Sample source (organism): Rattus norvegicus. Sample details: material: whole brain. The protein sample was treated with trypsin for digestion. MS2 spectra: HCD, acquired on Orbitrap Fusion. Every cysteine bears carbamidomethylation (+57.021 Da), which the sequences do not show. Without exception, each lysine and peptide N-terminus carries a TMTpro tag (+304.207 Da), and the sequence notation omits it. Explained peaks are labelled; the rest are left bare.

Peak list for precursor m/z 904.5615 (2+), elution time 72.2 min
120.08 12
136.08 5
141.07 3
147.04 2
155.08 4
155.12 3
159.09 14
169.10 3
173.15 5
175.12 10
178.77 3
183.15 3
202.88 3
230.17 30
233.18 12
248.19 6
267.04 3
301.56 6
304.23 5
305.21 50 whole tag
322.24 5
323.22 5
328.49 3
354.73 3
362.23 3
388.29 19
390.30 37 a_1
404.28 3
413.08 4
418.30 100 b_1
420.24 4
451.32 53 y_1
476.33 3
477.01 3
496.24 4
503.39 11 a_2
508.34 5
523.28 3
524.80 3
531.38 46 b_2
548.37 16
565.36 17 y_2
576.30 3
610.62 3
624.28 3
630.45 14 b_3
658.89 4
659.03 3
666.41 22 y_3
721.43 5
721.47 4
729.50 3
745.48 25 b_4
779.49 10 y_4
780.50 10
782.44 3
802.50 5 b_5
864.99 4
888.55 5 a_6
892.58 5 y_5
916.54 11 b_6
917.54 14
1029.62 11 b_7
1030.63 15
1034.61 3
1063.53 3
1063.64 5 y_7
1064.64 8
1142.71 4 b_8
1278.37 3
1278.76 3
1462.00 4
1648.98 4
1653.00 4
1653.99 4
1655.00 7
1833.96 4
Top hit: LIVDGNLLTNK
Estimated probability: 99%
Mods: only the fixed ones | Calculated mass: 1807.1064 Da | Precursor mass error: +1.1 ppm | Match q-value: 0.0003 | From protein: Leucine-rich repeat transmembrane protein FLRT2 (Flrt2, D3ZTV3) | Residues: 209-219 | Species: Rattus norvegicus | Neutral mass: 1807.108 Da | Order not shown by the fragments: none